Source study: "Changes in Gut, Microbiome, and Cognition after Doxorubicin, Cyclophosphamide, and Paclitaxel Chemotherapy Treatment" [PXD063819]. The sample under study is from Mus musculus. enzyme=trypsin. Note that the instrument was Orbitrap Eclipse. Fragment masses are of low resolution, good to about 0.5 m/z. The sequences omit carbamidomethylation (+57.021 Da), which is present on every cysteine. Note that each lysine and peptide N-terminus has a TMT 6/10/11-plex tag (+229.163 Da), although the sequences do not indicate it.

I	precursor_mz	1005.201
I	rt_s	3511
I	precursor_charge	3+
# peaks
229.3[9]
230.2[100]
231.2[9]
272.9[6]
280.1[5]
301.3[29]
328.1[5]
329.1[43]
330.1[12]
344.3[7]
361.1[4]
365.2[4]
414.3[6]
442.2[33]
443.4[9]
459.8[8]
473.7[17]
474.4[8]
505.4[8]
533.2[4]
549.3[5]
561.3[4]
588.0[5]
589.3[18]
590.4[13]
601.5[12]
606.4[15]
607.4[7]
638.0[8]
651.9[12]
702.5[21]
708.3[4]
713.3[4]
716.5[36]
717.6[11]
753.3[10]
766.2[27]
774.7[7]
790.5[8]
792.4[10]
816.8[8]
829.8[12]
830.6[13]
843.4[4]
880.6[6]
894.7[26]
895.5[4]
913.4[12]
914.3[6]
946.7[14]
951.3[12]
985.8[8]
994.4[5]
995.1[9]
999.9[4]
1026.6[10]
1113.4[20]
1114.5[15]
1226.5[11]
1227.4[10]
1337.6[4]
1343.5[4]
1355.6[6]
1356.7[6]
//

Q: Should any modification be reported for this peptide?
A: No reportable modification.

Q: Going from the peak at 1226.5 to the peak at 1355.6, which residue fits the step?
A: It works out to 129.1, which fits glutamate (E) (residue mass 129.0).

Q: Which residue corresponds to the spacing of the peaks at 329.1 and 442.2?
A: That is a gap of 113.1, so it matches leucine or isoleucine (L/I) (residue mass 113.1).

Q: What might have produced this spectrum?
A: VLFKPGTTEVQELSLCFGGMADR [99%]

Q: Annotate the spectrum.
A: a1 = 301.3, b1 = 329.1, y3 = 361.1, a2 = 414.3, b2 = 442.2, b2 13C = 443.4, b4++ = 473.7, y5 = 549.3, a3 = 561.3, b3 = 589.3, b7++ = 601.5, y6 = 606.4, y6 13C = 607.4, b8++ = 651.9, b9++ = 716.5, y7 = 753.3, b10++ = 766.2, b11++ = 829.8, b12++ = 894.7, y8 = 913.4, y8 13C = 914.3, b4 = 946.7, b13++ = 951.3, b14++ = 994.4, b5-NH3 or y9 = 1026.6, y10 = 1113.4, y10 13C = 1114.5, y11 = 1226.5, y11 13C = 1227.4, y12-H2O = 1337.6, y12 = 1355.6, y12 13C = 1356.7

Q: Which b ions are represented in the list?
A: b1, b2, b3, b4, b7, b8, b9, b10, b11, b12, b13 and b14.

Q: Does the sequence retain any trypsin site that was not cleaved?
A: No missed sites.

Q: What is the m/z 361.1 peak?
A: You are looking at y3 at m/z 361.1, which corresponds to the last 3 residues (ADR), charge 1+.